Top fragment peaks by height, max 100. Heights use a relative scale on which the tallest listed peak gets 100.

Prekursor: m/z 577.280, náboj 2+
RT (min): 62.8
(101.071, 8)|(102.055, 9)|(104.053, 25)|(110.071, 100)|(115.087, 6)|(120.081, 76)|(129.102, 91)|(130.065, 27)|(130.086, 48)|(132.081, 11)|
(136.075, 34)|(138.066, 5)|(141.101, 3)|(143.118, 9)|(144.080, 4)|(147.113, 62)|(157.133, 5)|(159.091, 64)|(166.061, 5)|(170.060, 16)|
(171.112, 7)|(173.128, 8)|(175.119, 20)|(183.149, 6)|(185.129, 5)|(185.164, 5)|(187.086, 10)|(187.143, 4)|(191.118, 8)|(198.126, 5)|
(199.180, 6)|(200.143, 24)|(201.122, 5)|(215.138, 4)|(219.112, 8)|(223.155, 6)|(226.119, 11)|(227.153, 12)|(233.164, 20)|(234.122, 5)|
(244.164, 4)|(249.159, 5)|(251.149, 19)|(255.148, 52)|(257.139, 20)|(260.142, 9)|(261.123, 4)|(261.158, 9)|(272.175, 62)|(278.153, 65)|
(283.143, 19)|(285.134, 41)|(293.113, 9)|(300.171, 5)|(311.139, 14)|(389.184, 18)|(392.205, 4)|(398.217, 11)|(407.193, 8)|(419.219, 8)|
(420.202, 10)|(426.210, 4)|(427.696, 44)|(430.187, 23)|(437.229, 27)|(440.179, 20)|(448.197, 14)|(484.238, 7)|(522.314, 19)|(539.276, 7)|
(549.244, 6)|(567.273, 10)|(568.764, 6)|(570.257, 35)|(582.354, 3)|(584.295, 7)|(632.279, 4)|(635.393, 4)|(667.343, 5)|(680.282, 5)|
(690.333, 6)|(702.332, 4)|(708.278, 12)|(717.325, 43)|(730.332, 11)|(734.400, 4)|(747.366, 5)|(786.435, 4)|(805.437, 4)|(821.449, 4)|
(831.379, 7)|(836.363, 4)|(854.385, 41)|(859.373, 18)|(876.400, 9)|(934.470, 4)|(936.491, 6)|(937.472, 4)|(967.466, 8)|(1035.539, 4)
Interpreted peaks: 102.055: immonium E; 104.053: immonium M; 110.071: immonium H; 120.081: immonium F; 129.102: y1-H2O; 130.086: y1-NH3; 136.075: immonium Y; 147.113: y1; 159.091: immonium W; 223.155: internal LH-CO; 251.149: internal LH; 257.139: internal HF-CO; 260.142: y2-H2O; 261.123: y2-NH3; 272.175: a2; 278.153: y2; 283.143: internal FY-CO; 285.134: internal HF; 293.113: internal YE; 300.171: b2; 311.139: internal FY; 389.184: y3-H2O; 398.217: internal LHF; 407.193: y3; 419.219: b3-H2O; 427.696: y6++; 437.229: b3; 440.179: internal FYE; 448.197: internal HFY; 484.238: y7++; 568.764: prec-NH3++; 570.257: y4; 584.295: b4; 717.325: y5; 747.366: b5; 854.385: y6; 876.400: b6; 967.466: y7
Assignment: WLHFYEMK, almost certain
Modifications: none
Elemental formula: C57H76N12O12S
Cleavages seen: 7 of 7
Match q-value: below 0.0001
Protein's organism: Homo sapiens

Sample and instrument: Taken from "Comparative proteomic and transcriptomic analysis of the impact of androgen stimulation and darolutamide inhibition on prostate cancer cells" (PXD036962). Sample species: Homo sapiens. Recorded for this sample: strain: VCaP; material: prostate cancer cell line. Proteolysis was carried out with trypsin. The measurements used Q Exactive Plus as the mass spectrometer and HCD for fragmentation.